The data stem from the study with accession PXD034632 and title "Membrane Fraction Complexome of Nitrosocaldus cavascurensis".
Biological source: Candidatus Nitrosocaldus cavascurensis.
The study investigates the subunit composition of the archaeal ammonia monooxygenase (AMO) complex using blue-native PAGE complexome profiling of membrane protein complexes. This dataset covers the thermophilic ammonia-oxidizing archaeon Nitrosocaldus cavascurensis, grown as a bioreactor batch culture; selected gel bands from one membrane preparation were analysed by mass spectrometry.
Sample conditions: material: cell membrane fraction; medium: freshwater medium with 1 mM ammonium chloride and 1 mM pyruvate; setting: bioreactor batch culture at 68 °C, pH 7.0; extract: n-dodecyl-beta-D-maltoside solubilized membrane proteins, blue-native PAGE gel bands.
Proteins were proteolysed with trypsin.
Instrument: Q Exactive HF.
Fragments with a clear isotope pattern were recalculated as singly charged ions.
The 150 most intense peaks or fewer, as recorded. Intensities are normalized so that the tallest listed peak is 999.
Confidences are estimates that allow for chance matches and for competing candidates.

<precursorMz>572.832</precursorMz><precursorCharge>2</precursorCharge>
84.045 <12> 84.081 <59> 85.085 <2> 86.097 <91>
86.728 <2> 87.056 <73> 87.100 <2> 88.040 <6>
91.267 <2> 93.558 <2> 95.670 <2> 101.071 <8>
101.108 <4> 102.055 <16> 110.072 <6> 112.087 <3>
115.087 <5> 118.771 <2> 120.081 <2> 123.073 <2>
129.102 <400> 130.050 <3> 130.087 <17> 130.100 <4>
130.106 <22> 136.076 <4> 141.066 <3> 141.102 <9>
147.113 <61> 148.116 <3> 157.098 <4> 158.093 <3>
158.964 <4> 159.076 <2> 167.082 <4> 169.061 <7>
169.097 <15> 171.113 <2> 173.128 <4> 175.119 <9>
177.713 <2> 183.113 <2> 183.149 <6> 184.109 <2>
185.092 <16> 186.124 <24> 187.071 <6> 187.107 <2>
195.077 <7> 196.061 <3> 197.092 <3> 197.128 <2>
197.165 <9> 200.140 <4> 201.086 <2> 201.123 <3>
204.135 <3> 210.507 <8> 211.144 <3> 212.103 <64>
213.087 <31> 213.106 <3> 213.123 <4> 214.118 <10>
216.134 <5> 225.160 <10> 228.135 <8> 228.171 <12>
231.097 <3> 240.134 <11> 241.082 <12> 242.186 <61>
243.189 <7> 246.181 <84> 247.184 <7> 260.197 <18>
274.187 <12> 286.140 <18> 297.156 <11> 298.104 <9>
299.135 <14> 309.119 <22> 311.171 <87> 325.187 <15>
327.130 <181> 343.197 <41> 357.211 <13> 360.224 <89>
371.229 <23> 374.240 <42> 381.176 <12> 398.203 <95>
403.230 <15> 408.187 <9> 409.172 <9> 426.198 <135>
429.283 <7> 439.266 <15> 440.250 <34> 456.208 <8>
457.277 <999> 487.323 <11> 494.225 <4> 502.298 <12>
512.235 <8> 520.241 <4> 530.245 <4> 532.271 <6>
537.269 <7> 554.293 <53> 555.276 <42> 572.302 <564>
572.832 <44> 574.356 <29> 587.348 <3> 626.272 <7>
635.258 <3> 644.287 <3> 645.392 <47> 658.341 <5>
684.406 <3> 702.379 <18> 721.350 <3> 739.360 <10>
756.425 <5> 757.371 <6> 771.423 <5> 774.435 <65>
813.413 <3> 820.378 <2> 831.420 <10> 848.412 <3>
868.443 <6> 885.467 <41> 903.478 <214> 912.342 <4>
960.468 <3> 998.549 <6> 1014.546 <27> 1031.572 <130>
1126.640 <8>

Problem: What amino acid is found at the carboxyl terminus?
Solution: K (lysine).

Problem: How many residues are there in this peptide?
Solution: Residues: 10.

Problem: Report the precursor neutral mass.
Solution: The calculation (m/z − 1.00728) × 2 returns 1143.649 Da.

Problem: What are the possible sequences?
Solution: LKEEASINLK 0.99

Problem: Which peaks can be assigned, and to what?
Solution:
- 84.045: immonium E-H2O
- 84.081: immonium K-NH3
- 85.085: immonium K-NH3 iso1
- 86.097: immonium L/I
- 87.056: immonium N
- 87.100: immonium L/I iso1
- 101.108: immonium K
- 102.055: immonium E
- 129.102: y1-H2O
- 130.087: y1-NH3
- 147.113: y1
- 148.116: y1 iso1
- 225.160: b2-NH3
- 242.186: b2
- 243.189: b2 iso1
- 260.197: y2
- 357.211: y3-NH3
- 371.229: b3
- 374.240: y3
- 487.323: y4
- 572.832: precursor^2
- 645.392: y6
- 658.341: b6
- 756.425: y7-H2O
- 771.423: b7
- 774.435: y7
- 868.443: b8-NH3
- 885.467: b8
- 903.478: y8
- 998.549: b9
- 1014.546: y9-NH3
- 1031.572: y9

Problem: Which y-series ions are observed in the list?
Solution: y1, y2, y3, y4, y6, y7, y8 and y9.